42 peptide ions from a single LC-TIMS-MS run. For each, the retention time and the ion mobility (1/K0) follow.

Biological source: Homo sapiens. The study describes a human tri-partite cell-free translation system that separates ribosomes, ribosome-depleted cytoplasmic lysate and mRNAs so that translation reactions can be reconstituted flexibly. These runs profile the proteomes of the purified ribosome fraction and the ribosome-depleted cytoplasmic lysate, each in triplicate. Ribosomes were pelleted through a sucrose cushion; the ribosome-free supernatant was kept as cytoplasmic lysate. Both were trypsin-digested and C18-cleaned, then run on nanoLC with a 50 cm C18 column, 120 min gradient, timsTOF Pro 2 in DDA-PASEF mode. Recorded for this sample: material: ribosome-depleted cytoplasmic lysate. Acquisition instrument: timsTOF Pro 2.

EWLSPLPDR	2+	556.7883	69.9	0.862
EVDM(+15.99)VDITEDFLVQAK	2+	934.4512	90.1	1.135
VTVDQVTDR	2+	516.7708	28.1	0.831
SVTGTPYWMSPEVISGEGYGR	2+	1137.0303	89.0	1.219
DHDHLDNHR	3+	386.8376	6.0	0.691
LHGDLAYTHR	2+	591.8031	16.6	0.919
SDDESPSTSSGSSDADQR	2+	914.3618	11.0	1.042
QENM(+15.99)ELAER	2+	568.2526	14.6	0.884
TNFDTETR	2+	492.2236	17.6	0.828
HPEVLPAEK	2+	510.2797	20.8	0.858
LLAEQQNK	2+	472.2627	14.5	0.798
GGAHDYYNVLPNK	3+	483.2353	41.9	0.798
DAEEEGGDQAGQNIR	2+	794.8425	18.8	0.982
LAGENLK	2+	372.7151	15.8	0.740
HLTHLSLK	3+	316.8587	20.1	0.708
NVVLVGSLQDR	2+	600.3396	58.5	0.902
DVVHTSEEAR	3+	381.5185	13.6	0.705
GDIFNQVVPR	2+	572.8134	66.7	0.883
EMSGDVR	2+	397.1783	10.9	0.772
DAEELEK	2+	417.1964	11.8	0.757
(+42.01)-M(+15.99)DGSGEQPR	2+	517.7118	12.3	0.810
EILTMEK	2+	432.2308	37.2	0.793
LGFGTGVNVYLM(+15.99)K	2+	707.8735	77.1	0.993
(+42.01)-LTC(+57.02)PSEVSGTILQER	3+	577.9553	53.7	0.873
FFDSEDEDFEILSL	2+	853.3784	105.6	1.069
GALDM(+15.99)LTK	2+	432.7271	39.2	0.767
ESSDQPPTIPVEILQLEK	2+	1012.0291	99.8	1.153
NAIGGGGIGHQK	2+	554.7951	12.7	0.899
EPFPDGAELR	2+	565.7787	53.8	0.883
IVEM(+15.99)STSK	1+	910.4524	9.4	1.202
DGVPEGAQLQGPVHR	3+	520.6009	40.8	0.801
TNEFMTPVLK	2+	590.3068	65.6	0.890
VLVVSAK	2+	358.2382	28.3	0.713
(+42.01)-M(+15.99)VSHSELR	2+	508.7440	20.5	0.847
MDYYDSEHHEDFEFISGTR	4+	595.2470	63.8	0.894
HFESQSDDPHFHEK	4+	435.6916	14.4	0.709
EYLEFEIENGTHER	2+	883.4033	60.5	1.140
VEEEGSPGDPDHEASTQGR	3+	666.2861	15.9	0.836
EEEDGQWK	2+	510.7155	15.7	0.803
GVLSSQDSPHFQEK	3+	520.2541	35.4	0.814
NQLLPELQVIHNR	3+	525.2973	70.8	0.848
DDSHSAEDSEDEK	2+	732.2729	8.8	0.956